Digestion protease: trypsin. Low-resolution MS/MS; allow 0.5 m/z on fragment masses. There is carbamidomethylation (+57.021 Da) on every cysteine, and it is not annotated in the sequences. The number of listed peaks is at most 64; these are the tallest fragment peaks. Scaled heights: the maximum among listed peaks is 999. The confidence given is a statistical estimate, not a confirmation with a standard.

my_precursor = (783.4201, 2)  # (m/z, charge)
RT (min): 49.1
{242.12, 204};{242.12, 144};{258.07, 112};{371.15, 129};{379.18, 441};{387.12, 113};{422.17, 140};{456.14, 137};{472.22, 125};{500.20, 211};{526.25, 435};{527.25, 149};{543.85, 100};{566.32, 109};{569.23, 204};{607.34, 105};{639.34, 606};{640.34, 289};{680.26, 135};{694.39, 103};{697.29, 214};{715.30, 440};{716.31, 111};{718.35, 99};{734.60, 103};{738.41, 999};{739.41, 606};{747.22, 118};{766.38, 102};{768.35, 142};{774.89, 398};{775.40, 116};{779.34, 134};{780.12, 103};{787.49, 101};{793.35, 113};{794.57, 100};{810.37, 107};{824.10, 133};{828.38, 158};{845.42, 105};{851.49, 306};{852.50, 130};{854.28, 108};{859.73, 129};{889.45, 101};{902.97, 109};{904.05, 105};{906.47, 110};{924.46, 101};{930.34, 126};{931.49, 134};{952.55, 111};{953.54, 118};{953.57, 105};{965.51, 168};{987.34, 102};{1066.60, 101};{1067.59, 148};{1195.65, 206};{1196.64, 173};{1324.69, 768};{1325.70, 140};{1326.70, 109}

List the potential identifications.
IQEENTIVLFGFR, 99%

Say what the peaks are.
379.18 [y3+ +GFR] | 526.25 [y4+ +F] | 639.34 [y5+ +L] | 738.41 [y6+ +V] | 851.49 [y7+ +I] | 952.55 [y8+ +T] | 1066.60 [y9+ +N] | 1195.65 [y10+ +E] | 1324.69 [y11+ +E] | 242.12 [b2+ +IQ] | 371.15 [b3+ +E] | 500.20 [b4+ +E] | 715.30 [b6+ +NT] | 828.38 [b7+ +I] | 697.29 [b6-H2O+] | 810.37 [b7-H2O+] | 472.22 [a4+] | 527.25 [y4+ isotope] | 640.34 [y5+ isotope] | 716.31 [b6+ isotope] | 739.41 [y6+ isotope] | 852.50 [y7+ isotope] | 1196.64 [y10+ isotope] | 1325.70 [y11+ isotope]

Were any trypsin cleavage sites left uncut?
None were missed.

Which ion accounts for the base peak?
It is y6+ at m/z 738.41: the last 6 residues (VLFGFR), charge 1+.

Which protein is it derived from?
40S small subunit ribosomal protein eS24 (A0A7L5NWP1), residues 54 to 66.

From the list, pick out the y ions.
y3, y4, y5, y6, y7, y8, y9, y10 and y11.